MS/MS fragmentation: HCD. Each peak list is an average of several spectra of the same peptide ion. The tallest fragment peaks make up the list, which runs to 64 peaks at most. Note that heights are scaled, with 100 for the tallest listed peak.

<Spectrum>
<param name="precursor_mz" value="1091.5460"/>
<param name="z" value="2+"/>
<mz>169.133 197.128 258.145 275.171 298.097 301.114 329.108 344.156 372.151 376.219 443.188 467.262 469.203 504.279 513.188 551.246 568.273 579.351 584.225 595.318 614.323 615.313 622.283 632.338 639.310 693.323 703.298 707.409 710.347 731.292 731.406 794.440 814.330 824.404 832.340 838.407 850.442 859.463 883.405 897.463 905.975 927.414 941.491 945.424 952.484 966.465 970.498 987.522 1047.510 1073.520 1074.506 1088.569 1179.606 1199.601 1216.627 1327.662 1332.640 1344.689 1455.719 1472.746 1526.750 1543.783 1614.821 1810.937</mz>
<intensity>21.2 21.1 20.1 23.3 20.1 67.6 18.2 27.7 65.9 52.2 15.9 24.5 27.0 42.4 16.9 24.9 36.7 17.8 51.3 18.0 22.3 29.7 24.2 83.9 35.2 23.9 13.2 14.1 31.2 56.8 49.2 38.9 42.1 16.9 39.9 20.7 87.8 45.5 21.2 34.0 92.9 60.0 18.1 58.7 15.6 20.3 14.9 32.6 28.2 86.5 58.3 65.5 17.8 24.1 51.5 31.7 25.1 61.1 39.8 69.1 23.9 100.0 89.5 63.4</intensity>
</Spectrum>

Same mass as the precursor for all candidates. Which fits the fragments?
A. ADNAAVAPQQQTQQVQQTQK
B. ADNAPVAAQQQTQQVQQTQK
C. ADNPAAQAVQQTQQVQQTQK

ADNAPVAAQQQTQQVQQTQK, listed as B. Matches among the b and y ions: 20 for A, 24 for B and 15 for C.

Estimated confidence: almost certain
Peak labels:
* 169.133 = internal PV-CO
* 197.128 = internal PV
* 258.145 = y2-NH3
* 275.171 = y2
* 301.114 = b3
* 344.156 = a4
* 372.151 = b4
* 376.219 = y3
* 467.262 = internal PVAAQ
* 469.203 = b5
* 504.279 = y4
* 551.246 = b6-NH3
* 568.273 = b6
* 595.318 = internal PVAAQQ
* 614.323 = y5-H2O
* 615.313 = y5-NH3
* 622.283 = b7-NH3
* 632.338 = y5
* 639.310 = b7
* 693.323 = b8-NH3
* 710.347 = b8
* 731.406 = y6
* 838.407 = b9
* 859.463 = y7
* 897.463 = y16-NH3^2
* 905.975 = y16^2
* 941.491 = y17^2
* 966.465 = b10
* 970.498 = y8-NH3
* 987.522 = y8
* 1047.510 = y19-NH3^2
* 1088.569 = y9
* 1199.601 = y10-NH3
* 1216.627 = y10
* 1327.662 = y11-NH3
* 1344.689 = y11
* 1455.719 = y12-NH3
* 1472.746 = y12
* 1526.750 = y13-NH3
* 1543.783 = y13
* 1614.821 = y14
* 1810.937 = y16